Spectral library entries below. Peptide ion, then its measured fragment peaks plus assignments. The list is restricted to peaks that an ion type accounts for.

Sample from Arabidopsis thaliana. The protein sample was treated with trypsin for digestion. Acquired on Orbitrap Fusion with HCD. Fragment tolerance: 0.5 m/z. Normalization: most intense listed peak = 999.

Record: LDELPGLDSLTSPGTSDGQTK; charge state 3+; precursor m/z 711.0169
229.0 : 316 b2
358.2 : 484 b3
433.2 : 375 y4
434.2 : 135 y4 iso1
445.8 : 760 y9++
471.1 : 226 b4
635.3 : 301 y6
793.4 : 250 y8
822.1 : 276 y17-H2O++
830.8 : 243 y17++
890.4 : 999 y9
922.4 : 271 b9-H2O
977.6 : 325 y10
1078.5 : 246 y11
Estimated probability: 99%

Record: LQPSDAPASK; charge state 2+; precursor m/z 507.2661
214.1 : 27 a2
225.1 : 220 b2-NH3
234.2 : 47 y2
242.1 : 263 b2
384.2 : 62 y4-H2O
386.8 : 343 y8++
402.2 : 287 y4
403.1 : 67 y4 iso1
441.9 : 124 y9-H2O++
473.2 : 132 y5
474.3 : 53 y5 iso1
588.4 : 77 y6
675.4 : 200 y7
676.3 : 51 y7 iso1
754.4 : 82 y8-H2O
755.2 : 40 y8-H2O iso1
772.4 : 999 y8
773.5 : 546 y8 iso1
883.4 : 35 y9-NH3
Estimated probability: 99%

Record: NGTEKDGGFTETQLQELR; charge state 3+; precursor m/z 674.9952
288.3 : 348 y2
417.3 : 307 y3
495.2 : 108 b10-H2O++
528.3 : 203 y4-NH3
545.3 : 750 y4
546.3 : 302 y4 iso1
619.7 : 221 b12++
658.3 : 999 y5
659.4 : 414 y5 iso1
759.2 : 125 b8
769.4 : 176 y6-NH3
770.4 : 102 y6-NH3 iso1
786.5 : 565 y6
787.5 : 309 y6 iso1
887.5 : 673 y7
888.5 : 382 y7 iso1
906.5 : 221 b9
1007.4 : 98 b10
1016.5 : 230 y8
1017.5 : 142 y8 iso1
Estimated probability: 99%

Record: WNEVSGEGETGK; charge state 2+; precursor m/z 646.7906
204.1 : 114 y2
284.1 : 490 b2-NH3
301.2 : 221 b2
305.3 : 207 y3
413.2 : 257 b3-NH3
430.2 : 186 b3
491.3 : 168 y5
598.3 : 141 b5-H2O
599.3 : 170 b5-NH3
620.4 : 103 y6
677.4 : 291 y7
678.3 : 154 y7 iso1
746.3 : 129 y8-H2O
764.3 : 999 y8
765.3 : 353 y8 iso1
863.4 : 397 y9
864.4 : 184 y9 iso1
992.4 : 355 y10
993.5 : 251 y10 iso1
1106.5 : 251 y11
1107.4 : 134 y11 iso1
Estimated probability: 99%